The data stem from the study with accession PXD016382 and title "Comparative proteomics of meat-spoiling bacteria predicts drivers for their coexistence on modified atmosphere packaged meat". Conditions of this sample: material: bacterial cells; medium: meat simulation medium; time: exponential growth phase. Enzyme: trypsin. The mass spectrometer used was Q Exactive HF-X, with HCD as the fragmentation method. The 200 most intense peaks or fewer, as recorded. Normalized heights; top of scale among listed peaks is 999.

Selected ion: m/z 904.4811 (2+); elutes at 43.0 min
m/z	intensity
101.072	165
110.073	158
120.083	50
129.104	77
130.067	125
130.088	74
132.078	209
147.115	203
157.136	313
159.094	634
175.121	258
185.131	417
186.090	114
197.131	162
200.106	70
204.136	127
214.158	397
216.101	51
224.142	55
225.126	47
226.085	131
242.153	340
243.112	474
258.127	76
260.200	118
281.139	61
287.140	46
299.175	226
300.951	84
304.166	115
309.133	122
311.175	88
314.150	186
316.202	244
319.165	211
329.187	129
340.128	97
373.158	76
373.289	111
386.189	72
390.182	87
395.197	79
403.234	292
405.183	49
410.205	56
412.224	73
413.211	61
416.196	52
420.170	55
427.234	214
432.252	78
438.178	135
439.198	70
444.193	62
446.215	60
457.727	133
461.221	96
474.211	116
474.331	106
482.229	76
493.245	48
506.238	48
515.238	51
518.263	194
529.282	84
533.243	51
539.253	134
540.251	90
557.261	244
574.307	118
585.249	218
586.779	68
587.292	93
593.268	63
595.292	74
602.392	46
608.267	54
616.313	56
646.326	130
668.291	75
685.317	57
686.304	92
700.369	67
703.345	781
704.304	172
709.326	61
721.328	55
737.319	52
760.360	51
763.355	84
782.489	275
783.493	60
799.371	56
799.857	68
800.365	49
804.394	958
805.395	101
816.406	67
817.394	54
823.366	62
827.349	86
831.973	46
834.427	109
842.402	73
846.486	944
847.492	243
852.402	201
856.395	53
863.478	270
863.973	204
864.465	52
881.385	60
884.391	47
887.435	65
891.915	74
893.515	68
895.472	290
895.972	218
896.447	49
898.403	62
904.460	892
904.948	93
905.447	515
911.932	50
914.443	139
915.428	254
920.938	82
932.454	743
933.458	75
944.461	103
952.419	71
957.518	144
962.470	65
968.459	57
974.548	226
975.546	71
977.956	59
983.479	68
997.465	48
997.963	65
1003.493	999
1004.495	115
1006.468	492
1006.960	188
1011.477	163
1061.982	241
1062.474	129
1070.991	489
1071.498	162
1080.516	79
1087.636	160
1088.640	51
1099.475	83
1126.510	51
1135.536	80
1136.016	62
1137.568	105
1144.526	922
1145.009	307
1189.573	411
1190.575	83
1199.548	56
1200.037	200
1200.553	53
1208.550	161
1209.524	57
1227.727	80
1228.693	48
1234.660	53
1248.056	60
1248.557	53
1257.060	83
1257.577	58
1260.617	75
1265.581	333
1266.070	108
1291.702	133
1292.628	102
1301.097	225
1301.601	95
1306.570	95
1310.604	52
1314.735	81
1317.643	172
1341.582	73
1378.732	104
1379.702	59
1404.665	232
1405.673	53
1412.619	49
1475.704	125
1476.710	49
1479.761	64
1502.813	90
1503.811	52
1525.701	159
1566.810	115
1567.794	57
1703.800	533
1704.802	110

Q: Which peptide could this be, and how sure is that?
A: QLSTSGM(+15.99)IQPM(+15.99)QTLIK - confident, 99%

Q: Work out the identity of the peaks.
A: 147.115 = y1 +K | 260.200 = y2 +I | 373.289 = y3 +L | 474.331 = y4 +T | 602.392 = y5 +Q | 846.486 = y7 +PM(+15.99) | 974.548 = y8 +Q | 1087.636 = y9 +I | 1234.660 = y10 +M(+15.99) | 1291.702 = y11 +G | 1378.732 = y12 +S | 1479.761 = y13 +T | 1566.810 = y14 +S | 242.153 = b2 +QL | 329.187 = b3 +S | 721.328 = b7 | 962.470 = b9 +IQ | 129.104 = y1-H2O | 130.088 = y1-NH3 | 782.489 = y7-CH4SO | 957.518 = y8-NH3 | 1314.735 = y12-CH4SO | 1502.813 = y14-CH4SO | 224.142 = b2-H2O | 225.126 = b2-NH3 | 311.175 = b3-H2O | 412.224 = b4-H2O | 413.211 = b4-NH3 | 557.261 = b6-NH3 | 704.304 = b7-NH3 | 816.406 = b8-H2O | 817.394 = b8-NH3 | 944.461 = b9-H2O | 101.072 = a1 | 214.158 = a2 | 895.472 = p-H2O++ | 783.493 = y7-CH4SO isotope | 847.492 = y7 isotope | 895.972 = p-H2O++ isotope | 975.546 = y8 isotope | 1088.640 = y9 isotope | 1503.811 = y14-CH4SO isotope
Apparently also in the isolation window: IANQFEGGGHPMASGAWAQTGQDVER, 3+, precursor 905.43. Ions: 175.121 = y1 | 185.131 = b2 | 299.175 = b3 | 304.166 = y2 | 403.234 = y3 | 427.234 = b4 | 518.263 = y4 | 574.307 = b5 | 646.326 = y5 | 703.345 = y6 | 804.394 = y7 | 932.454 = y8 | 1003.493 = y9 | 1011.477 = b10 | 1189.573 = y10 | 1260.617 = y11 | 1317.643 = y12 | 1404.665 = y13 | 1475.704 = y14 | 1525.701 = b16 | 1703.800 = y16